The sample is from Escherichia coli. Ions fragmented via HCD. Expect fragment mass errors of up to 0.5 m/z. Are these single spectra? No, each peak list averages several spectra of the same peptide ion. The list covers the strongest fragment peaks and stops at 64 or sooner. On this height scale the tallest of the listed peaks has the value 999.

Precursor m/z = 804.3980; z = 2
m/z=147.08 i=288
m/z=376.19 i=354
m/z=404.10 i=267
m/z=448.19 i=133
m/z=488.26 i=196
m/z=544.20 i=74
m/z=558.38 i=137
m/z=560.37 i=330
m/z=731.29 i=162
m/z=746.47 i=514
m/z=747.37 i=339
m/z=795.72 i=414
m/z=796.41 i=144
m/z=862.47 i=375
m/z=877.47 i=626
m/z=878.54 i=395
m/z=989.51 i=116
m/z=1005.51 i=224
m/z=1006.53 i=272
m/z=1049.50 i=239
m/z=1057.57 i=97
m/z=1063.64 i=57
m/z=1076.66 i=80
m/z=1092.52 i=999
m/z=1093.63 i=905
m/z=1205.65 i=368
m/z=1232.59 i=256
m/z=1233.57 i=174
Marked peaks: y1+ at 147.08, y5+ at 560.37, y6+ at 746.47, y7+ at 877.47, y8+ at 1005.51, y9+ at 1092.52, y10+ at 1205.65, b7+ at 731.29, b8+ at 862.47, a5+ at 488.26, prec-H2O++ at 795.72, y7+ M+1 at 878.54
Proposed sequence: Q[Gln->pyro-Glu]SGFLSQMWIGDKK
Confidence: confident, 99%
Modified residues: cyclisation to pyroglutamate on Q1; Calculated mass: 1606.7814 Da; Explained intensity: 57%; Bond coverage: 7 of 13; Protein match: Beta-galactosidase (lacZ, P00722); Residues: 762-775; Taxon: Escherichia coli